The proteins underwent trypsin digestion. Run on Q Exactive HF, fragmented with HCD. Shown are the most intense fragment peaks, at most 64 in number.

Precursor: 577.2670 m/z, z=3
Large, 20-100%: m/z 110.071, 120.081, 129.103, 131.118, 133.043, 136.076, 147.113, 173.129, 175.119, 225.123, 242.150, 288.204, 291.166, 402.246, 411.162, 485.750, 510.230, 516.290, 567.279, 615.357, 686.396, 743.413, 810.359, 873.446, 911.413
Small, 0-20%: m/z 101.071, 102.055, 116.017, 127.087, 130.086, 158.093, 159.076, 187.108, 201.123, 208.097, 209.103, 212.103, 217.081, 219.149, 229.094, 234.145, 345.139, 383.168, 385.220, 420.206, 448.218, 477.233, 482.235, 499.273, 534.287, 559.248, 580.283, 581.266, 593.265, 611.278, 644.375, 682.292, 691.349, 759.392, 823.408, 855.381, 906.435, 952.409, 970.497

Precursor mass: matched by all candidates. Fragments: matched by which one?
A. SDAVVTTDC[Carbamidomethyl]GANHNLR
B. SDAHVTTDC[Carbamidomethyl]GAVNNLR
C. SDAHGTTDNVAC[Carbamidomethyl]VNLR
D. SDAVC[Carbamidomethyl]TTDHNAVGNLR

B, which is SDAHVTTDC[Carbamidomethyl]GAVNNLR.

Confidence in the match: 0.99
Ions assigned: 110.071 = H immonium | 133.043 = C(cam) immonium | 158.093 = y1-NH3 | 175.119 = y1 | 288.204 = y2 | 383.168 = a4 | 385.220 = y3-NH3 | 402.246 = y3 | 411.162 = b4 | 482.235 = a5 | 510.230 = b5 | 516.290 = y4 | 593.265 = b6-H2O | 611.278 = b6 | 615.357 = y5 | 686.396 = y6 | 743.413 = y7